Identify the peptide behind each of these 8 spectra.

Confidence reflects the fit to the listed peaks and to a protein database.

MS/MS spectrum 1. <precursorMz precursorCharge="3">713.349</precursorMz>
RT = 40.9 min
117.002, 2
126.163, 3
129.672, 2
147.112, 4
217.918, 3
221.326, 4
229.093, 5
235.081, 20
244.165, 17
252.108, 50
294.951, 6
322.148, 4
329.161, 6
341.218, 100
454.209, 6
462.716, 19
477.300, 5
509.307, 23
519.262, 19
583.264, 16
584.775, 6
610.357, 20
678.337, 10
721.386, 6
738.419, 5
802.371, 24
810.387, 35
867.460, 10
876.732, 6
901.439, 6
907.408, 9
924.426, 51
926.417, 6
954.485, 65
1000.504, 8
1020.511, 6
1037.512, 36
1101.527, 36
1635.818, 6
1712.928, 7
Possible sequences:
#1 NHPFSINNLM[Oxidation]SEQTPAPPK - 99%
Elemental formula: C93H144N26O30S
Observed mass: 2137.025 Da
Stretches of unproven order: N1-H2, P3-S5, I6-N7, P15-A16
Annotation:
117.002, 2 = ?
126.163, 3 = ?
129.672, 2 = ?
147.112, 4 = y1
217.918, 3 = ?
221.326, 4 = ?
229.093, 5 = int NN
235.081, 20 = b2-NH3
244.165, 17 = y2
252.108, 50 = b2
294.951, 6 = ?
322.148, 4 = ?
329.161, 6 = ?
341.218, 100 = y3
454.209, 6 = b8-NH3++
462.716, 19 = b8++
477.300, 5 = ?
509.307, 23 = y5
519.262, 19 = b9++
583.264, 16 = b5
584.775, 6 = ?
610.357, 20 = y6
678.337, 10 = b6-H2O
721.386, 6 = y7-NH3
738.419, 5 = y7
802.371, 24 = ?
810.387, 35 = b7
867.460, 10 = y8
876.732, 6 = ?
901.439, 6 = ?
907.408, 9 = b8-NH3
924.426, 51 = b8
926.417, 6 = ?
954.485, 65 = y9
1000.504, 8 = ?
1020.511, 6 = ?
1037.512, 36 = b9
1101.527, 36 = y10
1635.818, 6 = ?
1712.928, 7 = ?

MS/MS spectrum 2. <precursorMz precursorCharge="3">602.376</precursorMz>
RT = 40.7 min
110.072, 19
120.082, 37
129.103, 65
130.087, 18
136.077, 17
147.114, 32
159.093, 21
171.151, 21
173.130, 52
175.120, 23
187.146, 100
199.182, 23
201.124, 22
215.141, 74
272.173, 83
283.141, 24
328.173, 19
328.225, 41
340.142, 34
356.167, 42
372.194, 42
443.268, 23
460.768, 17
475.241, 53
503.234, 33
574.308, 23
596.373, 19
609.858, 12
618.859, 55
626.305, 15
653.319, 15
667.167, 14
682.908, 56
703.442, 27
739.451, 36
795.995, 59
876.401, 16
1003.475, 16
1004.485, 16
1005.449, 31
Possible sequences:
#1 TLLIKGPNKHTLTQIK - 90%
Elemental formula: C82H145N23O22
Observed mass: 1804.106 Da
Stretches of unproven order: T1-L2, G6-H10, T11-I15
Annotation:
110.072, 19 = H immonium
120.082, 37 = ?
129.103, 65 = y1-H2O
130.087, 18 = y1-NH3
136.077, 17 = ?
147.114, 32 = y1
159.093, 21 = ?
171.151, 21 = ?
173.130, 52 = ?
175.120, 23 = ?
187.146, 100 = a2
199.182, 23 = ?
201.124, 22 = ?
215.141, 74 = b2
272.173, 83 = ?
283.141, 24 = ?
328.173, 19 = ?
328.225, 41 = b3
340.142, 34 = ?
356.167, 42 = ?
372.194, 42 = ?
443.268, 23 = ?
460.768, 17 = ?
475.241, 53 = ?
503.234, 33 = ?
574.308, 23 = ?
596.373, 19 = prec-H2O+++
609.858, 12 = y11-H2O++
618.859, 55 = y11++
626.305, 15 = ?
653.319, 15 = ?
667.167, 14 = ?
682.908, 56 = y12++
703.442, 27 = y6
739.451, 36 = y13++
795.995, 59 = y14++
876.401, 16 = ?
1003.475, 16 = ?
1004.485, 16 = ?
1005.449, 31 = ?

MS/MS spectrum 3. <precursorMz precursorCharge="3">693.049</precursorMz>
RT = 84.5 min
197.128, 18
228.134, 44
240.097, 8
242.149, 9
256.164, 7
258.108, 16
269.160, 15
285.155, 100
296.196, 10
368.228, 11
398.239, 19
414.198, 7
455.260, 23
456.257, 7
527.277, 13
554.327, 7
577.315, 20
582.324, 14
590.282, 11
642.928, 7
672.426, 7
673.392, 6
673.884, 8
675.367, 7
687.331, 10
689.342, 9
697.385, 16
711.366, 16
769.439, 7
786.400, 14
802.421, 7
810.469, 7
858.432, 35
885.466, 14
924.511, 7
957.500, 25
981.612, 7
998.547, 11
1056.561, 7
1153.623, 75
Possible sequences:
#1 [Carbamyl]-ALGLGVEQLPVVFEDVVLH - 99%
Elemental formula: C96H153N23O28
Observed mass: 2076.125 Da
Stretches of unproven order: A1-L2, E7-L9, D15-V16, L18-H19
Annotation:
197.128, 18 = int PV
228.134, 44 = b2
240.097, 8 = int EQ-H2O
242.149, 9 = int QL
256.164, 7 = ?
258.108, 16 = int EQ
269.160, 15 = y2
285.155, 100 = b3
296.196, 10 = int PVV
368.228, 11 = y3
398.239, 19 = b4
414.198, 7 = int GVEQ
455.260, 23 = b5
456.257, 7 = ?
527.277, 13 = ?
554.327, 7 = b6
577.315, 20 = y10++
582.324, 14 = y5
590.282, 11 = ?
642.928, 7 = ?
672.426, 7 = ?
673.392, 6 = ?
673.884, 8 = ?
675.367, 7 = ?
687.331, 10 = int PVVFED
689.342, 9 = ?
697.385, 16 = ?
711.366, 16 = y6
769.439, 7 = ?
786.400, 14 = ?
802.421, 7 = ?
810.469, 7 = ?
858.432, 35 = y7
885.466, 14 = ?
924.511, 7 = b9
957.500, 25 = y8
981.612, 7 = ?
998.547, 11 = ?
1056.561, 7 = y9
1153.623, 75 = y10

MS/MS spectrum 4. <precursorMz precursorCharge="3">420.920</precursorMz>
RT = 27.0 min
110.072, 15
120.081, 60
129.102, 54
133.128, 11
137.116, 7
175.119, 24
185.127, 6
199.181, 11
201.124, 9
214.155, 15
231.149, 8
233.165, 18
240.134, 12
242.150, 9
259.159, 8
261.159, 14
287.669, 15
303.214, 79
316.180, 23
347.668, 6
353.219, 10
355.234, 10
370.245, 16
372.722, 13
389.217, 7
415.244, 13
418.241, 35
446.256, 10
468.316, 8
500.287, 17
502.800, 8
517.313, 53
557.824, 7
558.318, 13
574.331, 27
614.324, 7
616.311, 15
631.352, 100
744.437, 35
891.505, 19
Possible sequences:
#1 KQIFLGGVDKR - 99%
Elemental formula: C57H97N17O15
Observed mass: 1259.738 Da
Stretches of unproven order: K1-Q2
Annotation:
110.072, 15 = ?
120.081, 60 = b2-H2O++
129.102, 54 = ?
133.128, 11 = ?
137.116, 7 = ?
175.119, 24 = y1
185.127, 6 = ?
199.181, 11 = ?
201.124, 9 = ?
214.155, 15 = int QI-CO
231.149, 8 = ?
233.165, 18 = int IF-CO
240.134, 12 = b2-NH3
242.150, 9 = int QI
259.159, 8 = b4++
261.159, 14 = int IF
287.669, 15 = y5++
303.214, 79 = y2
316.180, 23 = y6++
347.668, 6 = ?
353.219, 10 = b3-NH3
355.234, 10 = ?
370.245, 16 = b3
372.722, 13 = b7++
389.217, 7 = int QIF
415.244, 13 = prec-NH3+++
418.241, 35 = y3
446.256, 10 = y8++
468.316, 8 = ?
500.287, 17 = b4-NH3
502.800, 8 = y9++
517.313, 53 = b4
557.824, 7 = y10-H2O++
558.318, 13 = y10-NH3++
574.331, 27 = y5
614.324, 7 = y6-NH3
616.311, 15 = ?
631.352, 100 = y6
744.437, 35 = b7
891.505, 19 = y8

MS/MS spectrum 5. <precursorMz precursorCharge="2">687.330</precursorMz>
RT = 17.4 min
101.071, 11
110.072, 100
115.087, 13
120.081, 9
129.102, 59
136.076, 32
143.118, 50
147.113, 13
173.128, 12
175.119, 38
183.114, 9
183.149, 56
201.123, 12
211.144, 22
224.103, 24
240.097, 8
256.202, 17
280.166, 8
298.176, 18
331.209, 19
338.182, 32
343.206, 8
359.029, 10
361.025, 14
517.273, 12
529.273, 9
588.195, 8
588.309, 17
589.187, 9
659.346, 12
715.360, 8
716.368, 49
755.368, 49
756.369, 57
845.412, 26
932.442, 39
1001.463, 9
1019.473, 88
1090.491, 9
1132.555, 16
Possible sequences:
#1 GSPLSSEGAAGEGVR - 90%
Elemental formula: C55H92N18O23
Observed mass: 1372.645 Da
Stretches of unproven order: G1-P3, G11-E12, G13-V14
Annotation:
101.071, 11 = ?
110.072, 100 = ?
115.087, 13 = ?
120.081, 9 = ?
129.102, 59 = ?
136.076, 32 = ?
143.118, 50 = ?
147.113, 13 = ?
173.128, 12 = ?
175.119, 38 = y1
183.114, 9 = ?
183.149, 56 = ?
201.123, 12 = ?
211.144, 22 = ?
224.103, 24 = b3-H2O
240.097, 8 = ?
256.202, 17 = ?
280.166, 8 = int SPL-H2O
298.176, 18 = int SPL
331.209, 19 = y3
338.182, 32 = ?
343.206, 8 = ?
359.029, 10 = ?
361.025, 14 = ?
517.273, 12 = y5
529.273, 9 = ?
588.195, 8 = ?
588.309, 17 = y6
589.187, 9 = ?
659.346, 12 = y7
715.360, 8 = ?
716.368, 49 = y8
755.368, 49 = ?
756.369, 57 = ?
845.412, 26 = y9
932.442, 39 = y10
1001.463, 9 = y11-H2O
1019.473, 88 = y11
1090.491, 9 = ?
1132.555, 16 = y12

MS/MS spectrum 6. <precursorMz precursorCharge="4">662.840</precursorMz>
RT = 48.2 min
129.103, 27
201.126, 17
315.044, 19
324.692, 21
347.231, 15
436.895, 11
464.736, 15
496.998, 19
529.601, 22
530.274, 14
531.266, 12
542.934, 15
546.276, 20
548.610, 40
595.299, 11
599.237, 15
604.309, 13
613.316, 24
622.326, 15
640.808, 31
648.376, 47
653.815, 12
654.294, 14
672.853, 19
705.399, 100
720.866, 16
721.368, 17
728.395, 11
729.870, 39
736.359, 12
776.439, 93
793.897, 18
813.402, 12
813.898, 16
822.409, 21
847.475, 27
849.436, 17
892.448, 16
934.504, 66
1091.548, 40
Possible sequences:
#1 DLKETGFHLTTTNQGASAAGPGFSLK - 90%
Elemental formula: C116H182N32O39
Observed mass: 2647.331 Da
Stretches of unproven order: D1-H8, L9-T11, P21-F23, S24-K26
Annotation:
129.103, 27 = y1-H2O
201.126, 17 = a2
315.044, 19 = ?
324.692, 21 = y6++
347.231, 15 = y3
436.895, 11 = ?
464.736, 15 = b8++
496.998, 19 = ?
529.601, 22 = b14+++
530.274, 14 = ?
531.266, 12 = ?
542.934, 15 = ?
546.276, 20 = ?
548.610, 40 = b15+++
595.299, 11 = ?
599.237, 15 = ?
604.309, 13 = ?
613.316, 24 = b11-H2O++
622.326, 15 = b11++
640.808, 31 = ?
648.376, 47 = y6
653.815, 12 = ?
654.294, 14 = ?
672.853, 19 = b12++
705.399, 100 = y7
720.866, 16 = b13-H2O++
721.368, 17 = b13-NH3++
728.395, 11 = ?
729.870, 39 = b13++
736.359, 12 = ?
776.439, 93 = y8
793.897, 18 = b14++
813.402, 12 = b15-H2O++
813.898, 16 = b15-NH3++
822.409, 21 = b15++
847.475, 27 = y9
849.436, 17 = ?
892.448, 16 = b17-H2O++
934.504, 66 = y10
1091.548, 40 = ?

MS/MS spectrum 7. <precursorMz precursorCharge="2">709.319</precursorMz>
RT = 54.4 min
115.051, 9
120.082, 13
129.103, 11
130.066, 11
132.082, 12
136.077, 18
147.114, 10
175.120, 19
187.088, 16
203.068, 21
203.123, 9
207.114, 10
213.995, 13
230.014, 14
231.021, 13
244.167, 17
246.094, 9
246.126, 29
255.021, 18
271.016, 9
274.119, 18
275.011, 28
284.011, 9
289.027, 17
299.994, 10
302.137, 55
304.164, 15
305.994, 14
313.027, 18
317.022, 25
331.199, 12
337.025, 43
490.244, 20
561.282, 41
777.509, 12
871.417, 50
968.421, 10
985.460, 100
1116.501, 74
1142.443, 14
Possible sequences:
#1 SDVMNYFAWER - 99%
Elemental formula: C64H88N16O19S
Observed mass: 1416.623 Da
Stretches of unproven order: S1-D2, Y6-F7
Annotation:
115.051, 9 = ?
120.082, 13 = F immonium
129.103, 11 = ?
130.066, 11 = ?
132.082, 12 = ?
136.077, 18 = Y immonium
147.114, 10 = ?
175.120, 19 = y1
187.088, 16 = ?
203.068, 21 = b2
203.123, 9 = ?
207.114, 10 = ?
213.995, 13 = ?
230.014, 14 = ?
231.021, 13 = ?
244.167, 17 = ?
246.094, 9 = int MN
246.126, 29 = ?
255.021, 18 = ?
271.016, 9 = ?
274.119, 18 = ?
275.011, 28 = ?
284.011, 9 = ?
289.027, 17 = ?
299.994, 10 = ?
302.137, 55 = b3
304.164, 15 = y2
305.994, 14 = ?
313.027, 18 = ?
317.022, 25 = ?
331.199, 12 = ?
337.025, 43 = ?
490.244, 20 = y3
561.282, 41 = y4
777.509, 12 = ?
871.417, 50 = y6
968.421, 10 = ?
985.460, 100 = y7
1116.501, 74 = y8
1142.443, 14 = ?

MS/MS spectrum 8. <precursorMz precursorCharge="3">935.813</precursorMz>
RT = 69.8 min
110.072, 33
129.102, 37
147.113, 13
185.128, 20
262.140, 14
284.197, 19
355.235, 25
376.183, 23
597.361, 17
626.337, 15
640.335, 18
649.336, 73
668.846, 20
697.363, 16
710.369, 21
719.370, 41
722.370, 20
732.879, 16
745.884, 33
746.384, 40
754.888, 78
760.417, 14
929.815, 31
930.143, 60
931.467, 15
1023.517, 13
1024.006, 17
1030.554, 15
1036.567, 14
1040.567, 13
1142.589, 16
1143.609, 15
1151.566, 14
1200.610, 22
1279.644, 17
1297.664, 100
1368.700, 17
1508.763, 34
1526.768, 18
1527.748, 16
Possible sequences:
#1 KGDLQSTLLEGHGTAPPDLDLSAINDK - 90%
Elemental formula: C120H197N33O44
Observed mass: 2804.417 Da
Stretches of unproven order: K1-H12, P17-D20, L21-I24
Annotation:
110.072, 33 = H immonium
129.102, 37 = y1-H2O
147.113, 13 = y1
185.128, 20 = int AI
262.140, 14 = y2
284.197, 19 = ?
355.235, 25 = ?
376.183, 23 = y3
597.361, 17 = ?
626.337, 15 = ?
640.335, 18 = b12++
649.336, 73 = y12++
668.846, 20 = b13++
697.363, 16 = ?
710.369, 21 = b14-H2O++
719.370, 41 = b14++
722.370, 20 = ?
732.879, 16 = ?
745.884, 33 = b15-H2O++
746.384, 40 = b15-H2O++ M+1
754.888, 78 = b15++
760.417, 14 = y7
929.815, 31 = prec-H2O+++
930.143, 60 = prec-NH3+++
931.467, 15 = ?
1023.517, 13 = b20++
1024.006, 17 = ?
1030.554, 15 = ?
1036.567, 14 = ?
1040.567, 13 = ?
1142.589, 16 = ?
1143.609, 15 = ?
1151.566, 14 = ?
1200.610, 22 = y11
1279.644, 17 = ?
1297.664, 100 = y12
1368.700, 17 = y13
1508.763, 34 = b15
1526.768, 18 = y15
1527.748, 16 = ?

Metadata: Source species: Homo sapiens. Fragmentation by HCD.